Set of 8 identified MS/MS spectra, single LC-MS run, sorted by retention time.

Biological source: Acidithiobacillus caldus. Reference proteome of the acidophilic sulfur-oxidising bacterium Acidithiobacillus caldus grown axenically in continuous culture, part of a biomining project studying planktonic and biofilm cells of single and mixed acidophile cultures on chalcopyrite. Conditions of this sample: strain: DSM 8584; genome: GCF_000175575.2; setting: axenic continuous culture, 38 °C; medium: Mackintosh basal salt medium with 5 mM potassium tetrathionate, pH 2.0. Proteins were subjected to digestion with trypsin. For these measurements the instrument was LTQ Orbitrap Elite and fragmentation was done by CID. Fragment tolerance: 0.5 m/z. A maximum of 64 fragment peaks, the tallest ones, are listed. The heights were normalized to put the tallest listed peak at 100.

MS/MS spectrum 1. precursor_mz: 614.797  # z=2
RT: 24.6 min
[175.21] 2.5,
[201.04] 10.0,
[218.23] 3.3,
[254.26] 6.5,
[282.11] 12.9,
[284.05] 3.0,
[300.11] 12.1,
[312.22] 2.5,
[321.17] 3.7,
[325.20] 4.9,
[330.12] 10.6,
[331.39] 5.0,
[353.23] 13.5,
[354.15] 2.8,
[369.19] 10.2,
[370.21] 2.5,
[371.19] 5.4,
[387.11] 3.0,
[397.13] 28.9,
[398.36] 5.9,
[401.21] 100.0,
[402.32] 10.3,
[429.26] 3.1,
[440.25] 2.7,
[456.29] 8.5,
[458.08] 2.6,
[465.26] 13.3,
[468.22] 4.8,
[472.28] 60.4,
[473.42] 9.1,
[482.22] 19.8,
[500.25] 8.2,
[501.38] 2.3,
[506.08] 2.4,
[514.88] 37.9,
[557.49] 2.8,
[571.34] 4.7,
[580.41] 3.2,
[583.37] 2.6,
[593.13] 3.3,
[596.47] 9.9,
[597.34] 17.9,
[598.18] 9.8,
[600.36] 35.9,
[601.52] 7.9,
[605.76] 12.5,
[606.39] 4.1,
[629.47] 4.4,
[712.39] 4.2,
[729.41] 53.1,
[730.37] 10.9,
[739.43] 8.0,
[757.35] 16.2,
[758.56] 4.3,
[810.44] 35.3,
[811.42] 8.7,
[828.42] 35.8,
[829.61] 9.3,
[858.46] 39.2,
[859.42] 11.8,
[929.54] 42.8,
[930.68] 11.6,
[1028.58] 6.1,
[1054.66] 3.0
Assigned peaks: y3 = 401.21; y4 = 472.28; y6 = 729.41; y8 = 929.54; y7 = 858.46; y9²⁺ = 514.88; y5 = 600.36; b8 = 828.42; b8-H2O = 810.44; b5-H2O = 482.22; b7 = 757.35; b4-H2O = 353.23; y8²⁺ = 465.26; b3-H2O = 282.11; prec-H2O²⁺ = 605.76; b3 = 300.11; y7+i = 859.42; y8+i = 930.68; y6+i = 730.37; y3+i = 402.32; b2 = 201.04; b8+i = 829.61; y4+i = 473.42; y8-H2O²⁺ = 456.29; b5 = 500.25; b7-H2O = 739.43; y5+i = 601.52; y9 = 1028.58; b4 = 371.19; y6-NH3 = 712.39; b4-H2O+i = 354.15; y5-NH3 = 583.37; y1 = 175.21; b5+i = 501.38
Top candidate: EAVAEEQAPER
Assignment confidence: very high, 99%
Molecular formula: C50H81N15O21
Organism: Acidithiobacillus caldus
Precursor neutral mass: 1227.579 Da

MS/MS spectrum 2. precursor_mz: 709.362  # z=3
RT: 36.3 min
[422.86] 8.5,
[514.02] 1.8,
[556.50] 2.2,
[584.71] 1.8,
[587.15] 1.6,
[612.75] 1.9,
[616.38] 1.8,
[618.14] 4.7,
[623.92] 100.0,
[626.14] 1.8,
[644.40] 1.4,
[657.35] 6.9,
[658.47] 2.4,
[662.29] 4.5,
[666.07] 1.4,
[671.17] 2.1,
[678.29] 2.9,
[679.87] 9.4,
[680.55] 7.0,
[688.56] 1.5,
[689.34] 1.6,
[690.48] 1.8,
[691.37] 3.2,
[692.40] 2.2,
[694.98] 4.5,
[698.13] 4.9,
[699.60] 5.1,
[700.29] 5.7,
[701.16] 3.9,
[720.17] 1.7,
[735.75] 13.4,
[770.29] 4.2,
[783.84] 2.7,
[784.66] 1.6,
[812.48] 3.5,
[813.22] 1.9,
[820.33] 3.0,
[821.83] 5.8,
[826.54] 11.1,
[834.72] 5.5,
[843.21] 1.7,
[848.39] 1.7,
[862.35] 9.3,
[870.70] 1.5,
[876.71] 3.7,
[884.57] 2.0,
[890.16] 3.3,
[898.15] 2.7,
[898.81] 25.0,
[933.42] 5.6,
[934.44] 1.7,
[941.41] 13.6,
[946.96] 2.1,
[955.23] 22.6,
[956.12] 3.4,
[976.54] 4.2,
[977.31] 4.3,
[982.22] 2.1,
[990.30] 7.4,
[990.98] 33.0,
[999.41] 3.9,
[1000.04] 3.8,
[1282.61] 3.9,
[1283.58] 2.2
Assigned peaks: y16³⁺ = 623.92; b18²⁺ = 990.98; b16²⁺ = 898.81; b17²⁺ = 955.23; y8-H2O = 941.41; y12²⁺ = 735.75; y7-H2O = 826.54; y18-H2O³⁺ = 679.87; y7²⁺ = 422.86; b7 = 657.35; b9 = 933.42; b12 = 1282.61; b8 = 820.33; b7+i = 658.47; b12+i = 1283.58; b9+i = 934.44
Top candidate: AADARGDYLYADRQTQLAK
Assignment confidence: very high, 99%
Molecular formula: C91H144N28O31
Precursor neutral mass: 2125.064 Da

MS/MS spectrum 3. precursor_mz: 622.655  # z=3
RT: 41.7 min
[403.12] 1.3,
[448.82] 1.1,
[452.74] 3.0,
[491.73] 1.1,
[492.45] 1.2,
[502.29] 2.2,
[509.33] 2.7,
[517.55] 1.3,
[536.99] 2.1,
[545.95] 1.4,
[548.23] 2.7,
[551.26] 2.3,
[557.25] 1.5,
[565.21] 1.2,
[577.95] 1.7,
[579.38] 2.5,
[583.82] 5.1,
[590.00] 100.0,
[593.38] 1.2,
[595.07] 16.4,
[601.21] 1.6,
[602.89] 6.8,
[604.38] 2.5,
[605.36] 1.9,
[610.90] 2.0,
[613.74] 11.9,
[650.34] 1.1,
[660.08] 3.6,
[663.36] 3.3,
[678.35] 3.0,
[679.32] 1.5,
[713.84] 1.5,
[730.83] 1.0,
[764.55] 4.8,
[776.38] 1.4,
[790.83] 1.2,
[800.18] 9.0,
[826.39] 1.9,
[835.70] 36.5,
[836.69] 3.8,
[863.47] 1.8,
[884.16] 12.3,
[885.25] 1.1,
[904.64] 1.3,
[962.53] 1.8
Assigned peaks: y17³⁺ = 590.00; y16²⁺ = 835.70; y11²⁺ = 595.07; y17²⁺ = 884.16; y15²⁺ = 800.18; y14²⁺ = 764.55; b13²⁺ = 660.08; b7 = 678.35; b9²⁺ = 452.74; y5 = 548.23; b10²⁺ = 502.29; b7+i = 679.32
Top candidate: VPAATTHPEVSIDAAMQK
Assignment confidence: very high, 99%
Molecular formula: C80H132N22O27S
Precursor neutral mass: 1864.943 Da

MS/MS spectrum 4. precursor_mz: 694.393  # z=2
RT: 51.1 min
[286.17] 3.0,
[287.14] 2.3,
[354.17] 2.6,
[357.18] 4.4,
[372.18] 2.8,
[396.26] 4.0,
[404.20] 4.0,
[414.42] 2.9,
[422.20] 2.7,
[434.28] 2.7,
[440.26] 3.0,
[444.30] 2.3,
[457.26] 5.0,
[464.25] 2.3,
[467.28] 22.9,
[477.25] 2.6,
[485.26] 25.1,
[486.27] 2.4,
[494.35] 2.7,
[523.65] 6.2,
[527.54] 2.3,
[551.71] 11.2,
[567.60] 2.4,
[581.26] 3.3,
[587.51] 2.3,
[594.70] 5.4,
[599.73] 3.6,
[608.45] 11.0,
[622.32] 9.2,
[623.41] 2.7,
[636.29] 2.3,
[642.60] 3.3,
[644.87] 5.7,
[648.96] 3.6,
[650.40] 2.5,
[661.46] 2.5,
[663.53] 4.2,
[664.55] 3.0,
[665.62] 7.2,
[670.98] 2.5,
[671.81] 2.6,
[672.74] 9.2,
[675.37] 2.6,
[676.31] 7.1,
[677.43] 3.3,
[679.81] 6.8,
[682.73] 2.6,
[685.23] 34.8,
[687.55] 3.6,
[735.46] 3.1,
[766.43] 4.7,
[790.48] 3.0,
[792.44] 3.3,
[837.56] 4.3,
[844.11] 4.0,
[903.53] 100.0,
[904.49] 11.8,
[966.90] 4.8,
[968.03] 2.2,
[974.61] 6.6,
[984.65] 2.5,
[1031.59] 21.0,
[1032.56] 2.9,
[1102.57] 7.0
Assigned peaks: y8 = 903.53; prec-H2O²⁺ = 685.23; b6 = 485.26; b6-H2O = 467.28; y10 = 1031.59; y8+i = 904.49; y11²⁺ = 551.71; y12²⁺ = 608.45; y5 = 622.32; y11 = 1102.57; y9 = 974.61; a6 = 457.26; b9 = 766.43; b4 = 357.18; b10 = 837.56; y3 = 404.20; b5-H2O = 396.26; y6 = 735.46; b3 = 286.17; y10+i = 1032.56; y5+i = 623.41; b11 = 984.65; b6+i = 486.27
Top candidate: TALAGAPALAFQTR
Assignment confidence: very high, 99%
Molecular formula: C62H102N18O18
Precursor neutral mass: 1386.771 Da

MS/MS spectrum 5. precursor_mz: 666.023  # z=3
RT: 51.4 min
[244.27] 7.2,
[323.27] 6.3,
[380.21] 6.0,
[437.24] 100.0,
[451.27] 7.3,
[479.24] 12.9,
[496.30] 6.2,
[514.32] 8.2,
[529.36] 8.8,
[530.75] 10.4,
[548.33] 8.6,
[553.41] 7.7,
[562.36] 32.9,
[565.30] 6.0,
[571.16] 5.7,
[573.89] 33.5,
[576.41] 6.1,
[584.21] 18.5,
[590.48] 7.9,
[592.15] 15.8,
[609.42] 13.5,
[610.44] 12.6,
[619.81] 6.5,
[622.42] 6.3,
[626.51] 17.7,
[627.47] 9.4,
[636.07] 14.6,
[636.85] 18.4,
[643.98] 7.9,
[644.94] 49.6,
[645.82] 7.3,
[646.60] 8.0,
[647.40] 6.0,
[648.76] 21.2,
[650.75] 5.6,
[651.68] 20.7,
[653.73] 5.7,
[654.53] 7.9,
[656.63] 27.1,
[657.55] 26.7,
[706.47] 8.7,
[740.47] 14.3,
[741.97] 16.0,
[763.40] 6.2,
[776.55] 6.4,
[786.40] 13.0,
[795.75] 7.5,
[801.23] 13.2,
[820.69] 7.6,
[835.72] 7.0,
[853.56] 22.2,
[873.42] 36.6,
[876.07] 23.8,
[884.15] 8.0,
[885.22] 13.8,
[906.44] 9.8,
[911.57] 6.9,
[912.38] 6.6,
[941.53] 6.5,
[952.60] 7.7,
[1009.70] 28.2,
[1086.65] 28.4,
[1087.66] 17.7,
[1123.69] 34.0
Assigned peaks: y8²⁺ = 437.24; y8 = 873.42; b11 = 1123.69; b11²⁺ = 562.36; y14²⁺ = 741.97; y17²⁺ = 906.44; b5 = 514.32; y5 = 590.48; b11-H2O²⁺ = 553.41; b18²⁺ = 911.57; y7 = 776.55; b5-H2O = 496.30
Top candidate: ALESLPKVEGVPGEVQMGR
Assignment confidence: high, 90%
Molecular formula: C86H146N24O28S
Organism: Acidithiobacillus caldus
Precursor neutral mass: 1995.047 Da

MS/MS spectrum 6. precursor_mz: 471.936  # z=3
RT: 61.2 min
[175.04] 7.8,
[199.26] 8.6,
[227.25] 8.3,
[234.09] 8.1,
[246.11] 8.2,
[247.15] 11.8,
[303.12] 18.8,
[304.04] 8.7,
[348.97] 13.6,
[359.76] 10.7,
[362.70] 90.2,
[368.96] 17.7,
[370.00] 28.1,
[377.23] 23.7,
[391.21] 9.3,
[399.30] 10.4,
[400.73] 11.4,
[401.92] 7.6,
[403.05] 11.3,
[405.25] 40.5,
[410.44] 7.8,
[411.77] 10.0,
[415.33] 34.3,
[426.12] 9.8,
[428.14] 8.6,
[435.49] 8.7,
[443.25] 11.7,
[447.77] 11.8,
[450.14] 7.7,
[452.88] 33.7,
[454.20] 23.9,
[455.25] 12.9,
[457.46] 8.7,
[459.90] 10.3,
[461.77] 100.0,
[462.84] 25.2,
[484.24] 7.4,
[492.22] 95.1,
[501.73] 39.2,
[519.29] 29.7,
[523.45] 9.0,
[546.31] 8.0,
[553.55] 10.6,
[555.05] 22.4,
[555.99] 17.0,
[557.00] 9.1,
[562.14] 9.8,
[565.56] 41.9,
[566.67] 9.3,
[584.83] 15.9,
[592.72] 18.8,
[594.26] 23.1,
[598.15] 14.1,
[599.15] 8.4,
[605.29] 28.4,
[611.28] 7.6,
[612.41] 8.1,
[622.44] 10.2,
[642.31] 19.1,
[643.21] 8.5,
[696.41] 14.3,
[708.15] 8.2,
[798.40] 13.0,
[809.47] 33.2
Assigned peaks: b8²⁺ = 461.77; y4 = 492.22; b7²⁺ = 405.25; y7-H2O²⁺ = 415.33; b8-H2O²⁺ = 452.88; b7 = 809.47; b9²⁺ = 519.29; y5 = 605.29; y3 = 377.23; y10²⁺ = 594.26; b10²⁺ = 584.83; b6 = 696.41; b6²⁺ = 348.97; y6²⁺ = 359.76; b2 = 227.25; y2 = 246.11; y1 = 175.04; b11-H2O²⁺ = 611.28
Top candidate: LIRPSELLDMAR
Assignment confidence: very high, 99%
Molecular formula: C61H108N18O18S
Organism: Acidithiobacillus caldus
Precursor neutral mass: 1412.786 Da

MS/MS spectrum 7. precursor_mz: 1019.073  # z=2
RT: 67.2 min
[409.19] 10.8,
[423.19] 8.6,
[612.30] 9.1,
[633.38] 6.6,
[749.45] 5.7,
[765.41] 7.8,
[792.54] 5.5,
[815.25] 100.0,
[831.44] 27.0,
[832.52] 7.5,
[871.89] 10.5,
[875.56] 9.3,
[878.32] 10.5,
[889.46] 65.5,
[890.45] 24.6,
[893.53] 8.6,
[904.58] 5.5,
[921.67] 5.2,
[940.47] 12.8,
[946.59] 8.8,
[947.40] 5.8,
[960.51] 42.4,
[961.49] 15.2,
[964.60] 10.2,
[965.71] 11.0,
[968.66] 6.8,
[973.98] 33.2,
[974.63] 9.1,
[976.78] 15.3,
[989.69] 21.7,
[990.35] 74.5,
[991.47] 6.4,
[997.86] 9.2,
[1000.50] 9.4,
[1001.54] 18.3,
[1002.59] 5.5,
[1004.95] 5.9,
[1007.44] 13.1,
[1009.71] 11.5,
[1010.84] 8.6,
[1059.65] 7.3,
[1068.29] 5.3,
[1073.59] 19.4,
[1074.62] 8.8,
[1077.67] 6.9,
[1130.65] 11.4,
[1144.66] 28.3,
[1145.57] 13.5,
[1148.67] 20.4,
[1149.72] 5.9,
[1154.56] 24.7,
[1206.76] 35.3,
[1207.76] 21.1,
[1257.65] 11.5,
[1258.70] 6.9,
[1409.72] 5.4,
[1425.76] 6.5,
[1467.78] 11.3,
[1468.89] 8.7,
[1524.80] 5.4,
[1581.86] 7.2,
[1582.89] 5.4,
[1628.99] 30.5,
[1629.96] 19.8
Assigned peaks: y9 = 889.46; y10 = 960.51; y12 = 1144.66; y9+i = 890.45; b13 = 1148.67; y11 = 1073.59; y10+i = 961.49; y12+i = 1145.57; y13 = 1257.65; b13-H2O = 1130.65; y15 = 1467.78; b11 = 964.60; b10-H2O = 875.56; b11-H2O = 946.59; y11+i = 1074.62; y15+i = 1468.89; b10 = 893.53; b12-H2O = 1059.65; y17 = 1581.86; b12 = 1077.67; y13+i = 1258.70; b13+i = 1149.72; b11-H2O+i = 947.40; y8 = 792.54; y16 = 1524.80; y17+i = 1582.89
Top candidate: LGLATGGPILALAPGAEYGPAK
Assignment confidence: high, 90%
Molecular formula: C94H153N23O27
Precursor neutral mass: 2036.131 Da

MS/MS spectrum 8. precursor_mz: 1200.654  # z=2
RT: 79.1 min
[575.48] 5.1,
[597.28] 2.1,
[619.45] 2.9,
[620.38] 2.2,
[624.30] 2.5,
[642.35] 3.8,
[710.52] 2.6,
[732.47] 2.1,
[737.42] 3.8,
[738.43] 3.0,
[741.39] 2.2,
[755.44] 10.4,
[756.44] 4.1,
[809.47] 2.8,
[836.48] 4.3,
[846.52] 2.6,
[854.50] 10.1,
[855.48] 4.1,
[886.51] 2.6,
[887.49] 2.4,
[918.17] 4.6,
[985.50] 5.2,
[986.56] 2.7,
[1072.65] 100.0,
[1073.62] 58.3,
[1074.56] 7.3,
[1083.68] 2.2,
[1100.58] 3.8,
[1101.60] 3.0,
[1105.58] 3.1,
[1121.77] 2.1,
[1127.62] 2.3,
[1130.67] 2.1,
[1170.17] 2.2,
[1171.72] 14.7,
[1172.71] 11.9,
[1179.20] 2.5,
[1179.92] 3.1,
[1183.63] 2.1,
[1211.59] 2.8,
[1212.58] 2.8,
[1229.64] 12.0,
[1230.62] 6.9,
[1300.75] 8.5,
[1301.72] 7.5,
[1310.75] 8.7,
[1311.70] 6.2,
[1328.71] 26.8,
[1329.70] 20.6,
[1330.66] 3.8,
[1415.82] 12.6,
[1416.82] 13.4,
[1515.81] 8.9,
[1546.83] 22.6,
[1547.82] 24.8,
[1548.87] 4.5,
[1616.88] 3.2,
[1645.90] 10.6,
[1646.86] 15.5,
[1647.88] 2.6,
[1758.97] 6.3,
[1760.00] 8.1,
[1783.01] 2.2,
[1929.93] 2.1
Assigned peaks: y9 = 1072.65; y9+i = 1073.62; b13 = 1328.71; y13+i = 1547.82; y13 = 1546.83; b13+i = 1329.70; y10 = 1171.72; y12+i = 1416.82; y12 = 1415.82; b12 = 1229.64; y10+i = 1172.71; y14 = 1645.90; b8 = 755.44; b9 = 854.50; b13-H2O = 1310.75; y11 = 1300.75; y15+i = 1760.00; y11+i = 1301.72; b12+i = 1230.62; y15 = 1758.97; b10 = 985.50; b9-H2O = 836.48; b9+i = 855.48; b8+i = 756.44; b7 = 642.35; b8-H2O = 737.42; b11 = 1100.58; b11+i = 1101.60; y5 = 619.45; b12-H2O = 1211.59; b10+i = 986.56; y7 = 846.52; b7-H2O = 624.30; y6 = 732.47
Top candidate: VGGSDLLLVMDEVPENLFLALR
Assignment confidence: high, 90%
Molecular formula: C108H178N26O33S
Organism: Acidithiobacillus caldus
Precursor neutral mass: 2399.293 Da